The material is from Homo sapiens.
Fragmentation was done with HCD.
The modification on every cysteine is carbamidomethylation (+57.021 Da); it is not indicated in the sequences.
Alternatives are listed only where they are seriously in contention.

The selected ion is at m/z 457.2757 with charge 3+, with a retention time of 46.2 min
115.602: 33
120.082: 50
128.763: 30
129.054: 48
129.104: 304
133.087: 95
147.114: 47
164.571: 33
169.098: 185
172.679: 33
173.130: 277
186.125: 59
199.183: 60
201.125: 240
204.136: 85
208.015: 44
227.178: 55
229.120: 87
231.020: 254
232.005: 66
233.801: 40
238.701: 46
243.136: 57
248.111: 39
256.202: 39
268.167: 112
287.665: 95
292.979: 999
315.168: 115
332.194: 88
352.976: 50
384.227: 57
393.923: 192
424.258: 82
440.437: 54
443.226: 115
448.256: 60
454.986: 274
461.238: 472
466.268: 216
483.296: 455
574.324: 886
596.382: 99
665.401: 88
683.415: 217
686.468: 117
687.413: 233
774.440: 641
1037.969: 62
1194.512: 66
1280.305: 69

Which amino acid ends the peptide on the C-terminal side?
K (lysine).

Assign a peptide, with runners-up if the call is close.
{"SKPAVISLLEQGK": "confident, 99%"}

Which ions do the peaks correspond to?
129.104: y1-H2O; 147.114: y1; 169.098: int(PA); 173.130: int(IS-CO); 186.125: y2-H2O; 199.183: int(LL-CO); 201.125: int(IS); 204.136: y2; 227.178: int(LL); 243.136: int(LE); 268.167: int(PAV); 287.665: y5++; 315.168: y3-NH3; 332.194: y3; 384.227: b4; 443.226: y4-H2O; 461.238: y4; 466.268: b5-NH3; 483.296: b5; 574.324: y5; 596.382: b6; 665.401: b7-H2O; 683.415: b7; 687.413: y6; 774.440: y7

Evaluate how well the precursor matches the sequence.
With a calculated m/z of 457.2732, the error comes to +5.5 ppm.

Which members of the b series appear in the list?
b4, b5, b6 and b7.